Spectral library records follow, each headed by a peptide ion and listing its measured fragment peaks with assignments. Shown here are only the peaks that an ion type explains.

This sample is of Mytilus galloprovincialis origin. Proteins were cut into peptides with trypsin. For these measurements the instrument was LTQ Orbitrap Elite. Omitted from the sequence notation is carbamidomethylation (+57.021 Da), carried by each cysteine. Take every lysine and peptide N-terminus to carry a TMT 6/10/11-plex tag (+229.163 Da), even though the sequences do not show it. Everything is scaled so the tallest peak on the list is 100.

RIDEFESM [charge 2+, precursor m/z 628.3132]
102.055/31 (imm E)
104.053/11 (imm M)
120.080/78 (imm F)
150.058/54 (y1)
230.170/12 (intact tag)
237.090/24 (y2)
249.122/10 (internal EF-CO)
277.117/5 (internal EF)
482.329/14 (b2-NH3)
597.356/83 (b3-NH3)
614.382/38 (b3)
715.427/15 (a4)
726.398/100 (b4-NH3)
743.423/39 (b4)
862.499/30 (a5)
873.467/38 (b5-NH3)
890.485/16 (b5)
991.543/34 (a6)
1019.535/11 (b6)
Reliability: 98%

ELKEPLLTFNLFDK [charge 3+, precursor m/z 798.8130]
120.081/15 (imm F)
230.170/100 (intact tag)
262.118/5 (internal FN)
331.218/6 (a1)
359.214/20 (b1)
375.201/6 (internal FNL)
376.276/76 (y1)
472.297/13 (b2)
491.303/40 (y2)
638.372/76 (y3)
691.935/5 (b8 2+)
751.458/35 (y4)
801.559/5 (a3)
829.554/12 (b3)
865.500/51 (y5)
930.601/7 (a4)
958.598/31 (b4)
1012.560/29 (y6)
1055.641/5 (b5)
1113.616/39 (y7)
1140.736/33 (a6)
1168.739/55 (b6)
1226.703/12 (y8)
1281.806/7 (b7)
1382.857/7 (b8)
1436.825/23 (y10)
Reliability: 99%

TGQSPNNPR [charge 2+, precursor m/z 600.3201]
230.170/100 (intact tag)
255.145/53 (y2-NH3)
272.171/38 (y2)
331.221/15 (b1)
369.187/15 (y3-NH3)
516.296/35 (b3)
580.289/27 (y5-NH3)
597.314/20 (y5)
603.328/81 (b4)
814.428/36 (b6)
869.419/43 (y8)
Reliability: 99%

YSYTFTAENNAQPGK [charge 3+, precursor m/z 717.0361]
101.071/6 (imm Q)
120.081/17 (imm F)
136.076/10 (imm Y)
230.170/73 (intact tag)
376.275/33 (y1)
393.234/6 (b1)
433.297/20 (y2)
480.266/8 (b2)
530.349/100 (y3)
641.381/10 (y4-NH3)
643.329/22 (b3)
726.366/10 (b4-H2O)
729.445/4 (y5)
744.376/49 (b4)
863.446/9 (a5)
873.429/5 (b5-H2O)
891.442/36 (b5)
964.494/4 (a6)
974.479/14 (b6-H2O)
992.489/28 (b6)
1063.524/14 (b7)
1192.565/12 (b8)
Reliability: 99%